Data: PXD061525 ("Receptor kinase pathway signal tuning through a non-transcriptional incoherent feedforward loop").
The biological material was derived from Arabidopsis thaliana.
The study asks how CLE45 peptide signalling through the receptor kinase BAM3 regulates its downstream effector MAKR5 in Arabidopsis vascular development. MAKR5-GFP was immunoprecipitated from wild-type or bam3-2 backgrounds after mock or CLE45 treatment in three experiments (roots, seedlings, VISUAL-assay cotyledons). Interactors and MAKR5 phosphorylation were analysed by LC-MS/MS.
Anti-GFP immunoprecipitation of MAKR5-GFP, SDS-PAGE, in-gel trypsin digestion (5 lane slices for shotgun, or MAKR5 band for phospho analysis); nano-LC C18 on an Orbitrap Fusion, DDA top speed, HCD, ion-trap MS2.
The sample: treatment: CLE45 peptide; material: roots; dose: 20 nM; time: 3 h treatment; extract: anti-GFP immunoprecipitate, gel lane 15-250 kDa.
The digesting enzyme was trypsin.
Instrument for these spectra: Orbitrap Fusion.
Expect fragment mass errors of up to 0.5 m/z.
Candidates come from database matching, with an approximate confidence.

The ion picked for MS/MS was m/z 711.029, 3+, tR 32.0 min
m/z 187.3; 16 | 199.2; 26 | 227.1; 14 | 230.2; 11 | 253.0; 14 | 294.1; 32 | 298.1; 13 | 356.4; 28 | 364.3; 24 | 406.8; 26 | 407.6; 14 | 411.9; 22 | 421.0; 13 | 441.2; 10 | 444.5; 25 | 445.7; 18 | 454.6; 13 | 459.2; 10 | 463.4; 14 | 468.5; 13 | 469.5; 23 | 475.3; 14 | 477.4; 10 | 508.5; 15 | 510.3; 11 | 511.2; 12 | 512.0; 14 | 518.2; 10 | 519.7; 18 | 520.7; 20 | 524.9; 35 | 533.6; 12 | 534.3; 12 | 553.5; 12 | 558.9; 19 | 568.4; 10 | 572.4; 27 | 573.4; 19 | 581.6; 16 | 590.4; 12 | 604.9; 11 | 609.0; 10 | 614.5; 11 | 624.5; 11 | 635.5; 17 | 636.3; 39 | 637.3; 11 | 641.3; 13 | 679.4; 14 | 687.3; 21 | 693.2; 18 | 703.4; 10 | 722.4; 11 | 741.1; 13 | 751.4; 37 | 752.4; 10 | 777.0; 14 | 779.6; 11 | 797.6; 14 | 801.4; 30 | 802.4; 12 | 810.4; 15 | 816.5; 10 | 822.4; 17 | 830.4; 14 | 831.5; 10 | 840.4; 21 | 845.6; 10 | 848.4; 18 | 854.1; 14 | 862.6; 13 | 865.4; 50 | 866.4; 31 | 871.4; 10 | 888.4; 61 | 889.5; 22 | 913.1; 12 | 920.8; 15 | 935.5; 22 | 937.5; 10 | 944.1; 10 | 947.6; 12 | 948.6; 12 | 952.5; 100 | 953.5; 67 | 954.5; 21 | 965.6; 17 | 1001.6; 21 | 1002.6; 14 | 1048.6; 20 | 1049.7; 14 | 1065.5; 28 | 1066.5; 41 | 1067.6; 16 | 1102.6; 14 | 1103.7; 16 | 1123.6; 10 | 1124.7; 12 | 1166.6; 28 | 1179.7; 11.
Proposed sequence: LIHDDKGSVTISNDGATIM(ox)K, 99%
Modifications: oxidation on M19; Chemical formula: C89H151N25O33S; Monoisotopic mass: 2130.0627 Da; Explained intensity: 32%; Bond coverage: 10 of 19; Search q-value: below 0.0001; Protein match: T-complex protein 1 subunit eta (CCT7, Q9SF16); Species: Arabidopsis thaliana; Neutral mass: 2130.065 Da; Stretches of unproven order: H3-K6, G7-V9, A16-I18, M19-K20
Fragment matches: a2 (199.2); b2 (227.1); y2 (294.1); b11^2 (590.4); y6 (636.3); y6 iso1 (637.3); b6 (722.4); y7 (751.4); y7 iso1 (752.4); b15^2 (777.0); b8-H2O or y8-NH3 (848.4); y8 (865.4); y9-NH3 (935.5); y9 (952.5); y9 iso1 (953.5); b9 (965.6); y10 (1065.5); b10 (1066.5); b10 iso1 (1067.6); y11 (1166.6); b11 (1179.7)